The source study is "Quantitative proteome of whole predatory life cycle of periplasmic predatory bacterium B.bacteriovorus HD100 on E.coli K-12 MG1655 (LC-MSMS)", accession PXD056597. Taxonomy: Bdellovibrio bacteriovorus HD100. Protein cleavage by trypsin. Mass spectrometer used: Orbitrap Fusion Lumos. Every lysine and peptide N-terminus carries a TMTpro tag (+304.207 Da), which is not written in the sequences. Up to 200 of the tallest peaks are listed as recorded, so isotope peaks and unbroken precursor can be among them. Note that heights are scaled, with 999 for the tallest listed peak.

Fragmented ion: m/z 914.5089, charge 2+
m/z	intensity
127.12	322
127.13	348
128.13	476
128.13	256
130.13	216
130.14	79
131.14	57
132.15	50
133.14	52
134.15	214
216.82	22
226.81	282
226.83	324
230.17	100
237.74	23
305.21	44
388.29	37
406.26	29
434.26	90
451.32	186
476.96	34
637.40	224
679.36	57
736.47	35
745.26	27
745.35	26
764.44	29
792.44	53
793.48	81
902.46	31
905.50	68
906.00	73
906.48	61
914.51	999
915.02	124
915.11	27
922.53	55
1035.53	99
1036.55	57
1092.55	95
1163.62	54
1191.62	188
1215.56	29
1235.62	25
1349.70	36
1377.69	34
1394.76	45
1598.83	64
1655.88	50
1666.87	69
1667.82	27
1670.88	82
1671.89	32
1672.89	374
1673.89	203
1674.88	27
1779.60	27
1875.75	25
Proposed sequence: EGSTLNEGVWK
Estimated probability: 99%
Error: +0.5 ppm
Bonds covered: 8 of 10
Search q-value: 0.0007
Source protein: Fido domain-containing protein (Bd2033, Q6MLH7)
Stretches of unproven order: G2-T4
Fragment assignments:
127.12,reporter
127.13,reporter
128.13,reporter
128.13,reporter
130.13,reporter
130.14,reporter
131.14,reporter
132.15,reporter
133.14,reporter
134.15,reporter
305.21,tag ion
406.26,a1
434.26,b1
451.32,y1
637.40,y2
679.36,b4
736.47,y3
792.44,b5
793.48,y4
905.50,parent-H2O++
906.48,b6
914.51,parent++
922.53,y5
1035.53,b7
1092.55,b8
1163.62,a9
1191.62,b9
1349.70,a10
1377.69,b10
1394.76,y10